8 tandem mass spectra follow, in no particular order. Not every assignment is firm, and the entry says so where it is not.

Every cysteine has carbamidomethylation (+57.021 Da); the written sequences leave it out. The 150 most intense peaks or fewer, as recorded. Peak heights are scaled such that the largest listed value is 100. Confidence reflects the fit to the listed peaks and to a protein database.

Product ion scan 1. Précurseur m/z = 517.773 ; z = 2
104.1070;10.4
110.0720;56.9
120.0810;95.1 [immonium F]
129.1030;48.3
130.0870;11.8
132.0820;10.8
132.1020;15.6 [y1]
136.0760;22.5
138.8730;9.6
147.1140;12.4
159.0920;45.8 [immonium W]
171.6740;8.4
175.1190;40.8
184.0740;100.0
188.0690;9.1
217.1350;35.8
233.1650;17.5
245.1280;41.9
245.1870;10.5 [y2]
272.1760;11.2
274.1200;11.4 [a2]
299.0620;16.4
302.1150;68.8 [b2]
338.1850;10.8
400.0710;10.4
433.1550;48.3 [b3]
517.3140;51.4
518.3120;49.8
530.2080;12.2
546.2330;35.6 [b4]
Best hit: WDMIPFIL
Reliability: 0.70

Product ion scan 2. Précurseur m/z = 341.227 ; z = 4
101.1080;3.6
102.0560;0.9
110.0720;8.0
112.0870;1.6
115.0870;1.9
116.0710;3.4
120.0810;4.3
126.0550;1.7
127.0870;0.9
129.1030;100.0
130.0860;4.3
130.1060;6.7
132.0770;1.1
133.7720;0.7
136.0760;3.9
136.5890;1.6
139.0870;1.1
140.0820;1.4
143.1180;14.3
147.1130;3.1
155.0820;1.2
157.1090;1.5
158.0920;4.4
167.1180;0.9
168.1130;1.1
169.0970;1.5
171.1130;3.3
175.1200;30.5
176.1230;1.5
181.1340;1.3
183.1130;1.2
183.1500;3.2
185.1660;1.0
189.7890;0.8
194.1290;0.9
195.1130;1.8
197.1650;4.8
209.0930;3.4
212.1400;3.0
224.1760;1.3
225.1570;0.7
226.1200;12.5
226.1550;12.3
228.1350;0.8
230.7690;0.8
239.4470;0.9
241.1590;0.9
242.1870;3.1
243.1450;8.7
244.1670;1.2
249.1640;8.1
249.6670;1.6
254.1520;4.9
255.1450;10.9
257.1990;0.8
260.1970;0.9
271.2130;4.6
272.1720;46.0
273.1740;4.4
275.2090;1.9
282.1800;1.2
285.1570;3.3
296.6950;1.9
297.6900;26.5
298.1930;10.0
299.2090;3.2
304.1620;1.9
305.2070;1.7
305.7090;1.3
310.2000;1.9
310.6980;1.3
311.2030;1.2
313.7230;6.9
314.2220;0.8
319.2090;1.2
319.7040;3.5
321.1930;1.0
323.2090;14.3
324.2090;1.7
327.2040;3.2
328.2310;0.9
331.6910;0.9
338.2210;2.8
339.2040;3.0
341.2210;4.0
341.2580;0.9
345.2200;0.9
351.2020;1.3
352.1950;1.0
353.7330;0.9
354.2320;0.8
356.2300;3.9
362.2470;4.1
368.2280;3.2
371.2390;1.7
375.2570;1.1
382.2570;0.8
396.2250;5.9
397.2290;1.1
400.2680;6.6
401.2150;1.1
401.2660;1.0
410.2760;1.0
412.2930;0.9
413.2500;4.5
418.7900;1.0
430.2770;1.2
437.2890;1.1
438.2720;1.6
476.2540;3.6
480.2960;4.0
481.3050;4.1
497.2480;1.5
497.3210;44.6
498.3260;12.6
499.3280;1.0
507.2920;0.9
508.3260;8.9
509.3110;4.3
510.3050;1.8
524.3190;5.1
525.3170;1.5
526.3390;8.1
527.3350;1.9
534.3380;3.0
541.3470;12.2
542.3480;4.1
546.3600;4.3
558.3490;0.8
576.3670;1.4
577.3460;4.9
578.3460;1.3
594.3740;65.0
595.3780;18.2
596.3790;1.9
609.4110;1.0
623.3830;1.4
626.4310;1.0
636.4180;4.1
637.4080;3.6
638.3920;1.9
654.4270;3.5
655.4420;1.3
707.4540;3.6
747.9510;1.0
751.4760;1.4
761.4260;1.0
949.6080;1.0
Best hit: no confident match

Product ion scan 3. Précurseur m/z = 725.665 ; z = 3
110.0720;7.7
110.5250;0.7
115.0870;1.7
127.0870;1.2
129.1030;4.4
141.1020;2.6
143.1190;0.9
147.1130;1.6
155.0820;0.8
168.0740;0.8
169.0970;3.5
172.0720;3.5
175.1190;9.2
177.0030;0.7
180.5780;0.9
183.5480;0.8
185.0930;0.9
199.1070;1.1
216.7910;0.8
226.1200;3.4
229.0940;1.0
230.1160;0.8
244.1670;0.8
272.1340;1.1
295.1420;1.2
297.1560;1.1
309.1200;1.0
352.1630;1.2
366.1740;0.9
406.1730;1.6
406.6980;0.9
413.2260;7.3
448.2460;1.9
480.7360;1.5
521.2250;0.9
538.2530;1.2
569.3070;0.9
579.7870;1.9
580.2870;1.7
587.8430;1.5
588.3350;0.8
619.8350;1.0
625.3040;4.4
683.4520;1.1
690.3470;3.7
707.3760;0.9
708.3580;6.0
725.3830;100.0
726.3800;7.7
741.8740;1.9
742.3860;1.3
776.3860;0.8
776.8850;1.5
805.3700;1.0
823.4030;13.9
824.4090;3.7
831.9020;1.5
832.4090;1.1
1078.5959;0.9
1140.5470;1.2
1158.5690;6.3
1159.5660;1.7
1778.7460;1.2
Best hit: no confident match

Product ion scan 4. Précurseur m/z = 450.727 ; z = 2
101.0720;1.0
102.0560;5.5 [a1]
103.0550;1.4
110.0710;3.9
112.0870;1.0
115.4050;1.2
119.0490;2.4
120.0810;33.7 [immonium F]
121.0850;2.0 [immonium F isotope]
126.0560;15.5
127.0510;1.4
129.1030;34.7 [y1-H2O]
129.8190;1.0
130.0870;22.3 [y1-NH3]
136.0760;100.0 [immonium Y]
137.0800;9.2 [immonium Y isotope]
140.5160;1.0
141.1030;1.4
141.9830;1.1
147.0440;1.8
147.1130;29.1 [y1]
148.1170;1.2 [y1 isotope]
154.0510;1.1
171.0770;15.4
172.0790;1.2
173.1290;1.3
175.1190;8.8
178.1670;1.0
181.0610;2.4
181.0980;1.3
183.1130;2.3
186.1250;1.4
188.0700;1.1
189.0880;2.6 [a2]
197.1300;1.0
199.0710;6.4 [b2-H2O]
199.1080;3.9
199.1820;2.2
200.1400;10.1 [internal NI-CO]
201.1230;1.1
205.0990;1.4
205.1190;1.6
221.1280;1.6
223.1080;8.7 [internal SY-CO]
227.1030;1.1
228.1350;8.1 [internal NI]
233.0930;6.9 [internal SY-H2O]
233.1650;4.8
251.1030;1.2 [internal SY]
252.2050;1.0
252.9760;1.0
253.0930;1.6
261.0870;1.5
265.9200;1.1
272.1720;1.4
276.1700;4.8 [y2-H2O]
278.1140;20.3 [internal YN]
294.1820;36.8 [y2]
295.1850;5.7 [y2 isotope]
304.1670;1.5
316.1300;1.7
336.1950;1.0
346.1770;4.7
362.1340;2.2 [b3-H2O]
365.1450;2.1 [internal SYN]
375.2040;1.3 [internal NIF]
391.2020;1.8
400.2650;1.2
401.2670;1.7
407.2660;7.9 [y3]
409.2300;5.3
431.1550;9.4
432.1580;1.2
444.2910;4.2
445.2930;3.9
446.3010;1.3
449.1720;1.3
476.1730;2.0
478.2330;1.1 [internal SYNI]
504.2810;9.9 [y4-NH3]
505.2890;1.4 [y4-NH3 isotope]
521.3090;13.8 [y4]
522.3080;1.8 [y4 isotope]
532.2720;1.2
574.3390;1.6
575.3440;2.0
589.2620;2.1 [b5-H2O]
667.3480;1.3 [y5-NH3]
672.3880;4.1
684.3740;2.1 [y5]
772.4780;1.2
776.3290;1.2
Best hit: ESYNIFK
Reliability: 0.90
Protein match: Clustered mitochondria protein homolog (clu1, Q7RY84); Species: Neurospora crassa

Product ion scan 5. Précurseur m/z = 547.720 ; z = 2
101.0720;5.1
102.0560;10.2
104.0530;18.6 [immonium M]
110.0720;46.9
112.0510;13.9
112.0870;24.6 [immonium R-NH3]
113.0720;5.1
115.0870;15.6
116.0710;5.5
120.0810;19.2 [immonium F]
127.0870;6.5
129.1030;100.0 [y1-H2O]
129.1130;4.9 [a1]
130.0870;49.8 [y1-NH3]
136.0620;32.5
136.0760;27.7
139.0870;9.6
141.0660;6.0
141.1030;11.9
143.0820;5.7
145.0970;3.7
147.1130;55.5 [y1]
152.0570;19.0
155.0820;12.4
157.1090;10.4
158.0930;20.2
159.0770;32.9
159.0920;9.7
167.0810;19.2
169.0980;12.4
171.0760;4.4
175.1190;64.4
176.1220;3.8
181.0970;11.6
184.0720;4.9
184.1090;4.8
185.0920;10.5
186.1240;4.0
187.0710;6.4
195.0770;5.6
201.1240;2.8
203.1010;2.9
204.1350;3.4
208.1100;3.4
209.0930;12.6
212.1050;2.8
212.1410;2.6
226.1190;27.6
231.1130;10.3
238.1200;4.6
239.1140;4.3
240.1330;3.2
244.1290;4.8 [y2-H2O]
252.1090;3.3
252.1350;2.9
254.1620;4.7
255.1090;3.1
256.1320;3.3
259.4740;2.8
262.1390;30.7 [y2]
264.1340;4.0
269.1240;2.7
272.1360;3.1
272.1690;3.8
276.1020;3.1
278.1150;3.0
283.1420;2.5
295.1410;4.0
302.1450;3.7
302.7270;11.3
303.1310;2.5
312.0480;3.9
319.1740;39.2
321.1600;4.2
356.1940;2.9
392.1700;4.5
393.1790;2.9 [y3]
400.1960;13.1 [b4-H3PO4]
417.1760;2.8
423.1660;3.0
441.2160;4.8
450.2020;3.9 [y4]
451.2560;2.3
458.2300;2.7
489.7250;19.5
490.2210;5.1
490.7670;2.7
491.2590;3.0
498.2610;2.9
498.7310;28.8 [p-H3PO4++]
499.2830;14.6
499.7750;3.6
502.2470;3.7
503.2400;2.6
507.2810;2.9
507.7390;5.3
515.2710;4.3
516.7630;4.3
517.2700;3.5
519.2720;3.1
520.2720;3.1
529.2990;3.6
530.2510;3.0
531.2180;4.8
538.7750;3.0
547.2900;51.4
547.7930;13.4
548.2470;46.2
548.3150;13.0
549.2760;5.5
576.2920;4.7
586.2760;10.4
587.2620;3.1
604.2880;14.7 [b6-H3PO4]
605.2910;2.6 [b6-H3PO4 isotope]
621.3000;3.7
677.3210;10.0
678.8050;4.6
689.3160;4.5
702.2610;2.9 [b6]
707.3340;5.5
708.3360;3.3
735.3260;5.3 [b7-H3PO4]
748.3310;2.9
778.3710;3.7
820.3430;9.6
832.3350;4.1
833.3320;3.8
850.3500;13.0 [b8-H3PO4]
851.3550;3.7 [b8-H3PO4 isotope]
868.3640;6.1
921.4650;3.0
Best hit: RSSS[Phospho]FGMDK
Reliability: 0.45
Close rivals: RSS[Phospho]SFGMDK [0.30]; RS[Phospho]SSFGMDK [0.15]
Protein match: DDENN domain-containing protein (NCU01659, V5IPI7); Species: Neurospora crassa

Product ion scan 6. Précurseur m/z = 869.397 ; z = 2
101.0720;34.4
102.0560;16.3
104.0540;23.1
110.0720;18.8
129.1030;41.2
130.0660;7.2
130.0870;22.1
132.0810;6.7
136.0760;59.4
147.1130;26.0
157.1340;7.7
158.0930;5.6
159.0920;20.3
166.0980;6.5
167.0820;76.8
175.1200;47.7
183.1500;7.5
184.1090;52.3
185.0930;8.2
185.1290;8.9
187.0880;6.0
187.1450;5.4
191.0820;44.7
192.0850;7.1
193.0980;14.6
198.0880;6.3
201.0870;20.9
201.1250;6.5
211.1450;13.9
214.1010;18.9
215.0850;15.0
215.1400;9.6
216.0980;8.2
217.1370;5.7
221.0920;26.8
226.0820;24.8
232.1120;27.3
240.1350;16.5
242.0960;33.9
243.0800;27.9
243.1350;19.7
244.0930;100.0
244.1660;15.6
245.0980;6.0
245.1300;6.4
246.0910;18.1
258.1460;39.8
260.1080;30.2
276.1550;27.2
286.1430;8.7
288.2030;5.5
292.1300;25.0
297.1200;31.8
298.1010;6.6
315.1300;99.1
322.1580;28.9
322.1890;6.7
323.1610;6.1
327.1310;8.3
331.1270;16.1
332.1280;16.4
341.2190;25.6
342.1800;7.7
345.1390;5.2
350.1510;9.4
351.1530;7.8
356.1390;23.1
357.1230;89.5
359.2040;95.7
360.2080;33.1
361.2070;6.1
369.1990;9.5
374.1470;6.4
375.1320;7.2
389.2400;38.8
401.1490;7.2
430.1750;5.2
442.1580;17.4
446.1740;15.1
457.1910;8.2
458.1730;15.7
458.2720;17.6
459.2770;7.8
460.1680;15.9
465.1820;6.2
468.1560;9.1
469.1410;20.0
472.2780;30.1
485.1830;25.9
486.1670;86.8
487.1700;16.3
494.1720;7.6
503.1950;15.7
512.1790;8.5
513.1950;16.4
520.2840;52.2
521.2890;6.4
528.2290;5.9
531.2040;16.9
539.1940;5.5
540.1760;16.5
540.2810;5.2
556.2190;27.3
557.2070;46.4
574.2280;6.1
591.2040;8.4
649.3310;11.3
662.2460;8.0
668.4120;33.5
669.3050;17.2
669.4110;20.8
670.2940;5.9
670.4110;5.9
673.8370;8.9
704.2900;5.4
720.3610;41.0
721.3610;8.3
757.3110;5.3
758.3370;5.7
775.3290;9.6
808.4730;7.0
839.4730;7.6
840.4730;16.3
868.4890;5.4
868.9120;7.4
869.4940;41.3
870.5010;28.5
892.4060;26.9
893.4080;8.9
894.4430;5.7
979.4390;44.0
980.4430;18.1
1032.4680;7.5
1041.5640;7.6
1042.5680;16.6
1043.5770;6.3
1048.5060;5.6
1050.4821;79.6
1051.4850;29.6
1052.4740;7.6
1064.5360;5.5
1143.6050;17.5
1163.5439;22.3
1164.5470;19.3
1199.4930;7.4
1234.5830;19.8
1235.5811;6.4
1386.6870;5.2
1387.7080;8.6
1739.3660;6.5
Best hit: unknown

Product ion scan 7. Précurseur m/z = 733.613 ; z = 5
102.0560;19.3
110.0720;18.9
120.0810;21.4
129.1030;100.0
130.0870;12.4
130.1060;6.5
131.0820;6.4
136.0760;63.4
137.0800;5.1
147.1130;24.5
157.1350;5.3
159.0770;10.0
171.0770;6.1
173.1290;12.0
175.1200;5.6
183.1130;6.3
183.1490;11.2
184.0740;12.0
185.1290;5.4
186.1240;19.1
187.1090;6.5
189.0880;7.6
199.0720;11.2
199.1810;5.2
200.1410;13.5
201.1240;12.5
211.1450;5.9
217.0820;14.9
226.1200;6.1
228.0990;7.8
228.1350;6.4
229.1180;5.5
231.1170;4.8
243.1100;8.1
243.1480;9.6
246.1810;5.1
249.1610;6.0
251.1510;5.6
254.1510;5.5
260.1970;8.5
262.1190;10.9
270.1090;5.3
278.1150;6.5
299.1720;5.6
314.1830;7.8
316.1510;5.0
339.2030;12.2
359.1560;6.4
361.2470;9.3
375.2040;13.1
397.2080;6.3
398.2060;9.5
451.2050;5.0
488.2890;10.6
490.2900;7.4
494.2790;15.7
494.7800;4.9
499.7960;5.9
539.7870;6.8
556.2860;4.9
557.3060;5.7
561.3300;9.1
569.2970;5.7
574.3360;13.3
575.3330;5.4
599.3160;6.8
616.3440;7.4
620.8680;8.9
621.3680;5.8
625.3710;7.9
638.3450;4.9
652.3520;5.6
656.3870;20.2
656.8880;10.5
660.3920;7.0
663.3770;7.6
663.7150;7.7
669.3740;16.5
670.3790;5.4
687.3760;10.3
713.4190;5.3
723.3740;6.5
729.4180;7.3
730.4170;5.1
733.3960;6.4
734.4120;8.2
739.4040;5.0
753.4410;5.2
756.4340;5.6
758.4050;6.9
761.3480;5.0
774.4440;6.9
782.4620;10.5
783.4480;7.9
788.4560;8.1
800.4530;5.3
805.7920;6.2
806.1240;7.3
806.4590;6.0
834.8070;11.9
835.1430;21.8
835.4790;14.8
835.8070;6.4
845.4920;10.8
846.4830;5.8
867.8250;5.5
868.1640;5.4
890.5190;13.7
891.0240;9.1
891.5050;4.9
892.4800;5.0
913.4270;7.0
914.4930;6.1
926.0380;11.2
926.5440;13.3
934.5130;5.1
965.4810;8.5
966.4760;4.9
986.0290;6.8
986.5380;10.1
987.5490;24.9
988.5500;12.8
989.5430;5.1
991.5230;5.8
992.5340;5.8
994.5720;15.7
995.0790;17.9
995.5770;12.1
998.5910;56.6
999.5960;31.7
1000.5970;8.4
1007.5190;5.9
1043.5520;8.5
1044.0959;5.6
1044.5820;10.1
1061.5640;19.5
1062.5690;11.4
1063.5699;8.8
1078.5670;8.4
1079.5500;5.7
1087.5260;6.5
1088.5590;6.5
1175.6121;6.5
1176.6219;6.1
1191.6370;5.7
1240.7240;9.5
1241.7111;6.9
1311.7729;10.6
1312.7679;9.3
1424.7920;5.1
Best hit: no peptide assigned

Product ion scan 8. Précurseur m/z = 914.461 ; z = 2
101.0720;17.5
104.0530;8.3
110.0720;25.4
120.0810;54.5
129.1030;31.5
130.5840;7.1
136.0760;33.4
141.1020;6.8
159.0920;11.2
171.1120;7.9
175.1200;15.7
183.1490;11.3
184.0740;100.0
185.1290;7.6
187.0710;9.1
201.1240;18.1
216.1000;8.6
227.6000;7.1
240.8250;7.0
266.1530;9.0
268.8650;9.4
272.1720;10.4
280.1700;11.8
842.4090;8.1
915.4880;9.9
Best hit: not identified

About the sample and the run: Sample species: Neurospora crassa. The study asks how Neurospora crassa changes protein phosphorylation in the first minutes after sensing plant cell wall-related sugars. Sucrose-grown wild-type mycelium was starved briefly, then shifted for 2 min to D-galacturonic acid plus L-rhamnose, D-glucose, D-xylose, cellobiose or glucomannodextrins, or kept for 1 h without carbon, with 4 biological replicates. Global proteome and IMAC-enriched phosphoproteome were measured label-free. The digest was prepared with trypsin. The experiment used Q Exactive as its mass spectrometer.